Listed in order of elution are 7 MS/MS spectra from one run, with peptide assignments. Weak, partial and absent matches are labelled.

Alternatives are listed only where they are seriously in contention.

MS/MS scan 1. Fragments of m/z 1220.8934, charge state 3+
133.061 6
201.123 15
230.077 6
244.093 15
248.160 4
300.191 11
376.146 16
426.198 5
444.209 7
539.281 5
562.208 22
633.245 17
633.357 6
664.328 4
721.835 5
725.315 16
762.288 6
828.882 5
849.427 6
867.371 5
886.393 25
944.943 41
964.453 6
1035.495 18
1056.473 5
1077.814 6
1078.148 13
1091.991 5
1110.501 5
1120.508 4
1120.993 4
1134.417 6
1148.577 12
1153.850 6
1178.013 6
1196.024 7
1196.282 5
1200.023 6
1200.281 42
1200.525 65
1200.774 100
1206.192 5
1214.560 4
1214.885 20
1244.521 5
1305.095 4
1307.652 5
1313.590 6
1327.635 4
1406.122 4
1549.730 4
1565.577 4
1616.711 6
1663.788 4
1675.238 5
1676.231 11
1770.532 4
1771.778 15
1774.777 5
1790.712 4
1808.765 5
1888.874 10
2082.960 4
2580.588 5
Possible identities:
1. SLVEPKEDEKGDDVDDPENQNSALADTDASGGLTK picked at isotope +1 (50%)
2. SLVEPKEDEKGDDVDDPENQ[Deamidated]NSALADTDASGGLTK (20%)
3. SLVEPKEDEKGDDVDDPENQN[Deamidated]SALADTDASGGLTK (15%)
From protein: A-kinase anchor protein 12 (AKAP12, Q02952)
Ion assignments under the best match:
133.061 6 unassigned
201.123 15 b2+
230.077 6 unassigned
244.093 15 unassigned
248.160 4 y2+
300.191 11 b3+
376.146 16 unassigned
426.198 5 unassigned
444.209 7 unassigned
539.281 5 unassigned
562.208 22 unassigned
633.245 17 unassigned
633.357 6 y7+
664.328 4 b12++
721.835 5 b13++
725.315 16 unassigned
762.288 6 unassigned
828.882 5 b15++
849.427 6 y9+
867.371 5 unassigned
886.393 25 b16++
944.943 41 y19++
964.453 6 y10+
1035.495 18 y11+
1056.473 5 b19++
1077.814 6 unassigned
1078.148 13 unassigned
1091.991 5 unassigned
1110.501 5 unassigned
1120.508 4 unassigned
1120.993 4 unassigned
1134.417 6 unassigned
1148.577 12 y12+
1153.850 6 y33+++
1178.013 6 unassigned
1196.024 7 unassigned
1196.282 5 unassigned
1200.023 6 unassigned
1200.281 42 unassigned
1200.525 65 unassigned
1200.774 100 unassigned
1206.192 5 unassigned
1214.560 4 precursor-H2O+++
1214.885 20 precursor-NH3+++
1244.521 5 y25-NH3++
1305.095 4 unassigned
1307.652 5 unassigned
1313.590 6 unassigned
1327.635 4 b12+
1406.122 4 b26++
1549.730 4 unassigned
1565.577 4 unassigned
1616.711 6 unassigned
1663.788 4 unassigned
1675.238 5 unassigned
1676.231 11 unassigned
1770.532 4 unassigned
1771.778 15 b16+
1774.777 5 unassigned
1790.712 4 unassigned
1808.765 5 unassigned
1888.874 10 y19+
2082.960 4 unassigned
2580.588 5 unassigned

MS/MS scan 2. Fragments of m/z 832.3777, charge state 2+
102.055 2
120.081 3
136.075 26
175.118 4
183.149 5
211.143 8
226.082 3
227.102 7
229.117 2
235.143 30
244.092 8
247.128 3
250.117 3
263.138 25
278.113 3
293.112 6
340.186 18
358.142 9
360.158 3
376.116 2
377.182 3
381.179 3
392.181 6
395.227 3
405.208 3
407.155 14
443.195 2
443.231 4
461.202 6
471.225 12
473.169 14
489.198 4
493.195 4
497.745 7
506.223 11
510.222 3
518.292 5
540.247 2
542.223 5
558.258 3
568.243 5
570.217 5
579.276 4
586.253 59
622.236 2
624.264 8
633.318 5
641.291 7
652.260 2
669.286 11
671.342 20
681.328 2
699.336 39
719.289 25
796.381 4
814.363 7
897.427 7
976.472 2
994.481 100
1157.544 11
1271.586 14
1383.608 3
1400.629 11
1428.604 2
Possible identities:
1. VYENYPTYDLTER picked at isotope +1 (90%)
From protein: Protein DEK (DEK, P35659)
Stretches of unproven order: V1-Y2, T11-E12
Ion assignments:
102.055 2 Imm-E
120.081 3 unassigned
136.075 26 Imm-Y
175.118 4 y1+
183.149 5 unassigned
211.143 8 unassigned
226.082 3 int EN-H2O
227.102 7 unassigned
229.117 2 int DL
235.143 30 a2+
244.092 8 int EN
247.128 3 unassigned
250.117 3 int NY-CO
263.138 25 b2+
278.113 3 int NY
293.112 6 int YE
340.186 18 unassigned
358.142 9 unassigned
360.158 3 unassigned
376.116 2 unassigned
377.182 3 unassigned
381.179 3 unassigned
392.181 6 b3+
395.227 3 unassigned
405.208 3 y3+
407.155 14 int YEN
443.195 2 unassigned
443.231 4 unassigned
461.202 6 unassigned
471.225 12 unassigned
473.169 14 unassigned
489.198 4 b4-NH3+
493.195 4 unassigned
497.745 7 y8++
506.223 11 b4+
510.222 3 unassigned
518.292 5 y4+
540.247 2 unassigned
542.223 5 unassigned
558.258 3 unassigned
568.243 5 unassigned
570.217 5 int YENY
579.276 4 y9++
586.253 59 unassigned
622.236 2 unassigned
624.264 8 unassigned
633.318 5 y5+
641.291 7 a5+
652.260 2 b5-NH3+
669.286 11 b5+
671.342 20 unassigned
681.328 2 unassigned
699.336 39 unassigned
719.289 25 unassigned
796.381 4 y6+
814.363 7 unassigned
897.427 7 y7+
976.472 2 y8-H2O+
994.481 100 y8+
1157.544 11 y9+
1271.586 14 y10+
1383.608 3 y11-NH3+
1400.629 11 y11+
1428.604 2 unassigned

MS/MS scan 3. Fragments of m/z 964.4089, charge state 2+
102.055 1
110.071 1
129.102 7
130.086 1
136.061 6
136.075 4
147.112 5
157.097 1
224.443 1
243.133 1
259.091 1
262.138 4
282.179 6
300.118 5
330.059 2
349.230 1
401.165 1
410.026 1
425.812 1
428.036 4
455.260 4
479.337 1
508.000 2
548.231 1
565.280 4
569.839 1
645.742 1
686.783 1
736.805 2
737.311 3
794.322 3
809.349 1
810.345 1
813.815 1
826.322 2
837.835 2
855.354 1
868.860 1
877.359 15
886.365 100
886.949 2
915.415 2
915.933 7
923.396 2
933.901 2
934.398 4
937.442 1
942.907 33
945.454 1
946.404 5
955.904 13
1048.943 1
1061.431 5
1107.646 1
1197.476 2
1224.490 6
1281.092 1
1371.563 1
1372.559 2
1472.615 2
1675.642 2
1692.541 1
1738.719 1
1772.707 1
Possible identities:
1. [Carbamyl]-IPSDTFYDHEDTTTDK (99%)
From protein: Dystroglycan 1 (DAG1, Q14118)
Stretches of unproven order: E10-D11
Ion assignments:
102.055 1 Imm-E
110.071 1 Imm-H
129.102 7 a1+
130.086 1 y1-NH3+
136.061 6 unassigned
136.075 4 Imm-Y
147.112 5 y1+
157.097 1 b1+
224.443 1 unassigned
243.133 1 unassigned
259.091 1 unassigned
262.138 4 y2+
282.179 6 unassigned
300.118 5 int PSD
330.059 2 unassigned
349.230 1 unassigned
401.165 1 int PSDT
410.026 1 unassigned
425.812 1 unassigned
428.036 4 unassigned
455.260 4 unassigned
479.337 1 unassigned
508.000 2 unassigned
548.231 1 int PSDTF
565.280 4 y5+
569.839 1 unassigned
645.742 1 unassigned
686.783 1 unassigned
736.805 2 y12++
737.311 3 unassigned
794.322 3 y13++
809.349 1 y7+
810.345 1 unassigned
813.815 1 unassigned
826.322 2 unassigned
837.835 2 y14++
855.354 1 unassigned
868.860 1 unassigned
877.359 15 y15-H2O++
886.365 100 y15++
886.949 2 unassigned
915.415 2 unassigned
915.933 7 unassigned
923.396 2 unassigned
933.901 2 unassigned
934.398 4 unassigned
937.442 1 unassigned
942.907 33 unassigned
945.454 1 unassigned
946.404 5 y8+
955.904 13 precursor-NH3++
1048.943 1 unassigned
1061.431 5 y9+
1107.646 1 unassigned
1197.476 2 unassigned
1224.490 6 y10+
1281.092 1 unassigned
1371.563 1 y11+
1372.559 2 y11+ iso1
1472.615 2 y12+
1675.642 2 unassigned
1692.541 1 unassigned
1738.719 1 unassigned
1772.707 1 unassigned

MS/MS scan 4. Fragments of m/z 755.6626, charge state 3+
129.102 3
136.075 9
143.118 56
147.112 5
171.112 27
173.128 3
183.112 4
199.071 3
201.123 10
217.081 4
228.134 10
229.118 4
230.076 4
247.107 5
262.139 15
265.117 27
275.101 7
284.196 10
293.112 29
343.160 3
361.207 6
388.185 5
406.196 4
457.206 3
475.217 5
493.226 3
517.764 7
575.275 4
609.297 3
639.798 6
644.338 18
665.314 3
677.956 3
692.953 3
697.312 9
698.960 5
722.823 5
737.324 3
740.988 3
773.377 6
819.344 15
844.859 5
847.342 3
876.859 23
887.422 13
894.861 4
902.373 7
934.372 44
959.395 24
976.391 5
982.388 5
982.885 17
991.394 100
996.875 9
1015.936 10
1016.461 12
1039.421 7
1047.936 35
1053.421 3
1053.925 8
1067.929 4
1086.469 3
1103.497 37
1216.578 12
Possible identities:
1. GIINDDEDDEDLMM[Oxidation]ASGRPR (65%)
2. GIINDDEDDEDLM[Oxidation]MASGRPR (20%)
From protein: WD repeat and HMG-box DNA-binding protein 1 (WDHD1, O75717)
Ion assignments under the best match:
129.102 3 unassigned
136.075 9 unassigned
143.118 56 a2+
147.112 5 unassigned
171.112 27 b2+
173.128 3 unassigned
183.112 4 unassigned
199.071 3 unassigned
201.123 10 int DL-CO
217.081 4 unassigned
228.134 10 int IN
229.118 4 int DL
230.076 4 int ND
247.107 5 unassigned
262.139 15 unassigned
265.117 27 unassigned
275.101 7 unassigned
284.196 10 b3+
293.112 29 unassigned
343.160 3 int IND
361.207 6 unassigned
388.185 5 unassigned
406.196 4 unassigned
457.206 3 unassigned
475.217 5 unassigned
493.226 3 unassigned
517.764 7 y9++
575.275 4 y10++
609.297 3 unassigned
639.798 6 y11++
644.338 18 unassigned
665.314 3 y12-CH4SO++
677.956 3 unassigned
692.953 3 unassigned
697.312 9 y12++
698.960 5 y18+++
722.823 5 unassigned
737.324 3 unassigned
740.988 3 unassigned
773.377 6 y7-NH3+
819.344 15 y14++
844.859 5 y15-CH4SO++
847.342 3 unassigned
876.859 23 y15++
887.422 13 unassigned
894.861 4 unassigned
902.373 7 y16-CH4SO++
934.372 44 y16++
959.395 24 y17-CH4SO++
976.391 5 unassigned
982.388 5 y17-H2O++
982.885 17 y17-NH3++
991.394 100 y17++
996.875 9 unassigned
1015.936 10 y18-CH4SO++
1016.461 12 unassigned
1039.421 7 y18-NH3++
1047.936 35 y18++
1053.421 3 unassigned
1053.925 8 unassigned
1067.929 4 unassigned
1086.469 3 unassigned
1103.497 37 unassigned
1216.578 12 unassigned

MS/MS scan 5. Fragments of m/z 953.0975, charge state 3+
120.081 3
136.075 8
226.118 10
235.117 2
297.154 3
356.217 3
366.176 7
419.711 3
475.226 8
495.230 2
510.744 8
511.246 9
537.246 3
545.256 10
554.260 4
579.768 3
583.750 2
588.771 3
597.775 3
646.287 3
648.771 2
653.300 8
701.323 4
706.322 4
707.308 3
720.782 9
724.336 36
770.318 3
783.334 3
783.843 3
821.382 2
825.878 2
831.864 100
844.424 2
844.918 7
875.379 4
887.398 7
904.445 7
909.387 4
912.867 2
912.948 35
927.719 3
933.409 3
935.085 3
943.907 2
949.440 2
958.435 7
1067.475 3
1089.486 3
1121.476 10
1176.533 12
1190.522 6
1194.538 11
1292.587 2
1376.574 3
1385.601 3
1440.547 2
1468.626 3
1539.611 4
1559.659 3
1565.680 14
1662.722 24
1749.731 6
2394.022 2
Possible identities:
1. QSHAASAAPQASSPPDYTMAWAEYYR picked at isotope +1 (90%)
From protein: Far upstream element-binding protein 3 (FUBP3, Q96I24)
Stretches of unproven order: Q1-A5, S6-A7, D16-Y17, A22-R26
Ion assignments:
120.081 3 unassigned
136.075 8 Imm-Y
226.118 10 int PQ
235.117 2 unassigned
297.154 3 int APQ
356.217 3 unassigned
366.176 7 unassigned
419.711 3 unassigned
475.226 8 b10++
495.230 2 b5+
510.744 8 b11++
511.246 9 b11++ iso1
537.246 3 unassigned
545.256 10 b12-H2O++
554.260 4 b12++
579.768 3 unassigned
583.750 2 unassigned
588.771 3 b13-H2O++
597.775 3 b13++
646.287 3 unassigned
648.771 2 unassigned
653.300 8 b7+
701.323 4 y5+
706.322 4 b8-H2O+
707.308 3 b8-NH3+
720.782 9 unassigned
724.336 36 b8+
770.318 3 unassigned
783.334 3 y12++
783.843 3 unassigned
821.382 2 b9+
825.878 2 unassigned
831.864 100 y13++
844.424 2 unassigned
844.918 7 unassigned
875.379 4 y14++
887.398 7 y6+
904.445 7 unassigned
909.387 4 unassigned
912.867 2 unassigned
912.948 35 unassigned
927.719 3 unassigned
933.409 3 unassigned
935.085 3 unassigned
943.907 2 unassigned
949.440 2 b10+
958.435 7 y7+
1067.475 3 unassigned
1089.486 3 y8+
1121.476 10 unassigned
1176.533 12 b13-H2O+
1190.522 6 y9+
1194.538 11 b13+
1292.587 2 unassigned
1376.574 3 unassigned
1385.601 3 unassigned
1440.547 2 unassigned
1468.626 3 y11+
1539.611 4 unassigned
1559.659 3 unassigned
1565.680 14 y12+
1662.722 24 y13+
1749.731 6 y14+
2394.022 2 unassigned

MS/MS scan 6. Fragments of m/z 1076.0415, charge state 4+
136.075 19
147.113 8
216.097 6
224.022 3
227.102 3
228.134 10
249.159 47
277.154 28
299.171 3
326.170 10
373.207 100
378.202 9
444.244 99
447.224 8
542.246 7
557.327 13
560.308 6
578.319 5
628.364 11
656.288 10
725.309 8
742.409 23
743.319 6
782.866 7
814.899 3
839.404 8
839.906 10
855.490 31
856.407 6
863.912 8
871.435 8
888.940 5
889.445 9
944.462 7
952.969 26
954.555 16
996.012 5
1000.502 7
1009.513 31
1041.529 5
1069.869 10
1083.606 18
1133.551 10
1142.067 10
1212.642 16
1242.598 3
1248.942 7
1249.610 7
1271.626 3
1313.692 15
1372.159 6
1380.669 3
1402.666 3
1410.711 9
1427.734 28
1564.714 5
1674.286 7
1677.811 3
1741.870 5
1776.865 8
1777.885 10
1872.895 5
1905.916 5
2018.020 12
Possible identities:
1. YITSLNEDSTVHGFLVQLPLDSENSINTEEVINAIAPEK picked at isotope +1 (90%)
From protein: C-1-tetrahydrofolate synthase, cytoplasmic (MTHFD1, P11586)
Stretches of unproven order: Y1-I2, S4-L5, N6-F14, P19-S25, P37-E38
Ion assignments:
136.075 19 Imm-Y
147.113 8 y1+
216.097 6 int NT
224.022 3 unassigned
227.102 3 int PE
228.134 10 int LN
249.159 47 a2+
277.154 28 b2+
299.171 3 int INA
326.170 10 int PLD
373.207 100 y3+
378.202 9 b3+
444.244 99 y4+
447.224 8 b4-H2O+
542.246 7 int PLDSE
557.327 13 y5+
560.308 6 b5-H2O+
578.319 5 b5+
628.364 11 y6+
656.288 10 int PLDSEN
725.309 8 unassigned
742.409 23 y7+
743.319 6 unassigned
782.866 7 b14++
814.899 3 unassigned
839.404 8 b15++
839.906 10 b15++ iso1
855.490 31 y8+
856.407 6 unassigned
863.912 8 unassigned
871.435 8 unassigned
888.940 5 b16++
889.445 9 b16++ iso1
944.462 7 b17-NH3++
952.969 26 b17++
954.555 16 y9+
996.012 5 unassigned
1000.502 7 b18-H2O++
1009.513 31 b18++
1041.529 5 unassigned
1069.869 10 unassigned
1083.606 18 y10+
1133.551 10 y21-NH3++
1142.067 10 y21++
1212.642 16 y11+
1242.598 3 unassigned
1248.942 7 unassigned
1249.610 7 unassigned
1271.626 3 b23-NH3++
1313.692 15 y12+
1372.159 6 b25-NH3++
1380.669 3 b25++
1402.666 3 unassigned
1410.711 9 y13-NH3+
1427.734 28 y13+
1564.714 5 b14+
1674.286 7 unassigned
1677.811 3 b15+
1741.870 5 unassigned
1776.865 8 b16+
1777.885 10 unassigned
1872.895 5 unassigned
1905.916 5 unassigned
2018.020 12 b18+

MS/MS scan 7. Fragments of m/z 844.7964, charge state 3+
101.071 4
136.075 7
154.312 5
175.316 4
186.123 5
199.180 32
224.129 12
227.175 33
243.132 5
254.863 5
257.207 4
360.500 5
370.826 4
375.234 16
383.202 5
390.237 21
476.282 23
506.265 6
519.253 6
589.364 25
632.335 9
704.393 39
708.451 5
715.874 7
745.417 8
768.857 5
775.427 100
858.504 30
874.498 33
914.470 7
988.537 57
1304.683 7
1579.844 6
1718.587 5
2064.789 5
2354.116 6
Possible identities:
1. IIYLNQLLQEDSLNVADLTSLR picked at isotope +1 (90%)
From protein: Proteasome activator complex subunit 2 (PSME2, Q9UL46)
Stretches of unproven order: L4-Q6, L8-L13, S20-R22
Ion assignments:
101.071 4 Imm-Q
136.075 7 Imm-Y
154.312 5 unassigned
175.316 4 unassigned
186.123 5 unassigned
199.180 32 a2+
224.129 12 unassigned
227.175 33 b2+
243.132 5 unassigned
254.863 5 unassigned
257.207 4 unassigned
360.500 5 unassigned
370.826 4 unassigned
375.234 16 y3+
383.202 5 unassigned
390.237 21 b3+
476.282 23 y4+
506.265 6 unassigned
519.253 6 int YLNQ
589.364 25 y5+
632.335 9 unassigned
704.393 39 y6+
708.451 5 unassigned
715.874 7 unassigned
745.417 8 b6+
768.857 5 unassigned
775.427 100 y7+
858.504 30 b7+
874.498 33 y8+
914.470 7 unassigned
988.537 57 y9+
1304.683 7 unassigned
1579.844 6 unassigned
1718.587 5 unassigned
2064.789 5 unassigned
2354.116 6 unassigned

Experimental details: Sampled organism(s): Homo sapiens. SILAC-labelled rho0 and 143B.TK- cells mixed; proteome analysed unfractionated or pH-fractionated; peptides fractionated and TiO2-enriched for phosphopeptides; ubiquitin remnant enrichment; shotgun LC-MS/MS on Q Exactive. Sample details: material: cells; strain: 143B.TK- and its rho0 derivative (mixed); method: SILAC labelling, Q Exactive; silac mix: rho0 cells versus parental 143B.TK- cells; fraction: pH 3. Proteins were proteolysed with trypsin. Fragmentation method: HCD.